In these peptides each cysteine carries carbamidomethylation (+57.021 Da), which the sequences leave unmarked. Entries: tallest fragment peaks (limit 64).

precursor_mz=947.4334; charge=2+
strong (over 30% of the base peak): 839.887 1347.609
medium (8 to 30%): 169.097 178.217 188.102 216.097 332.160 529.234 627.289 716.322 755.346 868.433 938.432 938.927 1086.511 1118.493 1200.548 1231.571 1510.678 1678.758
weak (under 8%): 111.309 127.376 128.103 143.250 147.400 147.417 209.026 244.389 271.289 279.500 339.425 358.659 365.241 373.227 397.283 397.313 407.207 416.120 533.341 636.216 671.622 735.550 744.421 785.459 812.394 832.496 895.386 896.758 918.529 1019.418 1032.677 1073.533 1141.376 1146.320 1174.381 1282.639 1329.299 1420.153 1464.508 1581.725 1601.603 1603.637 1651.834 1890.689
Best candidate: NTPAYFNSMIQGYTMR - secure, 99%
PTMs: none | Molecular formula: C83H124N22O25S2 | Backbone bonds with an ion: 11 of 15
Peak identities: 169.10 is PA internal, 188.10 is a2, 216.10 is b2, 332.16 is PAY internal, 407.21 is y3, 529.23 is b5-H2O, 627.29 is y5, 755.35 is y6, 839.89 is y14++, 868.43 is y7, 895.39 is b8, 938.43 is prec-H2O++, 938.93 is prec-NH3++, 1086.51 is y9, 1200.55 is y10, 1347.61 is y11, 1510.68 is y12, 1581.73 is y13, 1678.76 is y14

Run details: Recorded for this sample: run type: standard. Acquired with HCD fragmentation. Origin: chemical peptide synthesis.